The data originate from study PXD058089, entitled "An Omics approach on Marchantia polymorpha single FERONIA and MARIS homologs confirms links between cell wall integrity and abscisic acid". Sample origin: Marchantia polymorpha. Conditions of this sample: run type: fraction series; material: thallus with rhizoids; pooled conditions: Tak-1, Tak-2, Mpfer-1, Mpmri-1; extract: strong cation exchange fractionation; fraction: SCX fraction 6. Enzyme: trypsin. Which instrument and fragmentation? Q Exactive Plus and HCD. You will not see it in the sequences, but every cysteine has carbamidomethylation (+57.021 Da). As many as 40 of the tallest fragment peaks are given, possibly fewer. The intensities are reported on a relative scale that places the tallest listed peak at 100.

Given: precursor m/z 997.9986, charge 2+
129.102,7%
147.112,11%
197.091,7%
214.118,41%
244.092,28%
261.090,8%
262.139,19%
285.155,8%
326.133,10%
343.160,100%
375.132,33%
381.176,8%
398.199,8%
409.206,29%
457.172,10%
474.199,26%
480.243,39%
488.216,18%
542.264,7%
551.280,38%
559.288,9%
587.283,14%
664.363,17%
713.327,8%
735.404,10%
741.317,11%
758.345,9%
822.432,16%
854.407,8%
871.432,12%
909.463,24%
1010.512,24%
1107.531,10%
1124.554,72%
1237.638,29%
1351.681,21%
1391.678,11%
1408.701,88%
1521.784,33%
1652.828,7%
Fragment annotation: 343.160 b3 | 1408.701 y14 | 1124.554 y11 | 214.118 b2 | 480.243 y4 | 551.280 y5 | 375.132 internal NEM | 1521.784 y15 | 409.206 y3 | 1237.638 y12 | 244.092 internal NE | 474.199 b4 | 1010.512 y10 | 909.463 y9 | 1351.681 y13 | 262.139 y2 | 488.216 internal NEML | 664.363 y6 | 822.432 y8 | 587.283 b5 | 871.432 b8 | 147.112 y1 | 1391.678 y14-NH3 | 741.317 b7-NH3 | 735.404 y7 | 457.172 b4-NH3 | 326.133 b3-NH3 | 1107.531 y11-NH3 | 559.288 a5 | 758.345 b7 | 285.155 internal LGN | 261.090 internal EM | 854.407 b8-NH3 | 197.091 b2-NH3 | 129.102 y1-H2O | 1652.828 y16
Top hit: VNEMLGNINTSSALAAFDK, secure
PTMs: none
Elemental formula: C85H139N23O30S
Monoisotopic mass: 1993.9779 Da
Neutral mass: 1993.983 Da